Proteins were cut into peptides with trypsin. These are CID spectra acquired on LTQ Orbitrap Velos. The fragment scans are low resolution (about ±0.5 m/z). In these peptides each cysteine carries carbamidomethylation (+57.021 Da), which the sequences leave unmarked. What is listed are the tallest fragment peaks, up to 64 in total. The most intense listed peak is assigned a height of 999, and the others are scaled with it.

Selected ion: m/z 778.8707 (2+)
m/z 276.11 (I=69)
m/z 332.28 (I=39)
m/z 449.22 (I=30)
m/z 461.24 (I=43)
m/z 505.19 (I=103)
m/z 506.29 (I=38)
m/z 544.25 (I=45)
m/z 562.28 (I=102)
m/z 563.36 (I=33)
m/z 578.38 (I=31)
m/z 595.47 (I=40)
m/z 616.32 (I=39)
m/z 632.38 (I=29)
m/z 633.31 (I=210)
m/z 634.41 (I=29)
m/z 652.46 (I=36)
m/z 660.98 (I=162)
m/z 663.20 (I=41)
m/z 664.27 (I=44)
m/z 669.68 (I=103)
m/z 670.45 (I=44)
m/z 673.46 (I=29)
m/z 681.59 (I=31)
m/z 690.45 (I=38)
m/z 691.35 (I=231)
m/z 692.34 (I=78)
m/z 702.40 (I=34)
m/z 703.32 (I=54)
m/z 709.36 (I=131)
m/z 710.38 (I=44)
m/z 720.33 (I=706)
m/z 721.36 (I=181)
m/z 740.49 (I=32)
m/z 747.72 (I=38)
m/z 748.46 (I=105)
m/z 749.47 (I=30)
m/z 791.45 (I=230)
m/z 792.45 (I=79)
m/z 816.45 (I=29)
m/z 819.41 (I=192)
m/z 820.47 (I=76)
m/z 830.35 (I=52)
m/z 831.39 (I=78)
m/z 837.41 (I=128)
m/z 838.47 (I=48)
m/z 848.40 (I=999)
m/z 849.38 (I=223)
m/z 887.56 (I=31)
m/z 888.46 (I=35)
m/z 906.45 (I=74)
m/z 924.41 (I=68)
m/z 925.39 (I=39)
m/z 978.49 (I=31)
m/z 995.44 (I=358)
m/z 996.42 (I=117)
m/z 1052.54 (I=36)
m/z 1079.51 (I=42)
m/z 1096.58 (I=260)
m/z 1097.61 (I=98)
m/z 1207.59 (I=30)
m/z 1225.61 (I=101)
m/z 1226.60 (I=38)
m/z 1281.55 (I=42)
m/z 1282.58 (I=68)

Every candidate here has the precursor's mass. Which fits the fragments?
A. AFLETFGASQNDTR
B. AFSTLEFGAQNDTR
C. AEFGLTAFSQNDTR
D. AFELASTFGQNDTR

Candidate A.

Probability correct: 0.99
Peak annotations:
m/z 276.11: y2
m/z 505.19: y4
m/z 633.31: y5
m/z 720.33: y6
m/z 791.45: y7
m/z 848.40: y8
m/z 995.44: y9
m/z 1096.58: y10
m/z 1225.61: y11
m/z 669.68: y12^2
m/z 332.28: b3
m/z 461.24: b4
m/z 562.28: b5
m/z 709.36: b6
m/z 837.41: b8
m/z 924.41: b9
m/z 1052.54: b10
m/z 1281.55: b12
m/z 616.32: y5-NH3
m/z 702.40: y6-H2O
m/z 703.32: y6-NH3
m/z 830.35: y8-H2O
m/z 831.39: y8-NH3
m/z 978.49: y9-NH3
m/z 1079.51: y10-NH3
m/z 1207.59: y11-H2O
m/z 660.98: y12-H2O^2
m/z 544.25: b5-H2O
m/z 691.35: b6-H2O
m/z 748.46: b7-H2O
m/z 819.41: b8-H2O
m/z 906.45: b9-H2O
m/z 506.29: y4 M+1
m/z 563.36: b5 M+1
m/z 634.41: y5 M+1
m/z 710.38: b6 M+1
m/z 721.36: y6 M+1
m/z 749.47: b7-H2O M+1
m/z 792.45: y7 M+1
m/z 820.47: b8-H2O M+1
m/z 838.47: b8 M+1
m/z 849.38: y8 M+1
m/z 925.39: b9 M+1
m/z 996.42: y9 M+1
m/z 1097.61: y10 M+1
m/z 1226.60: y11 M+1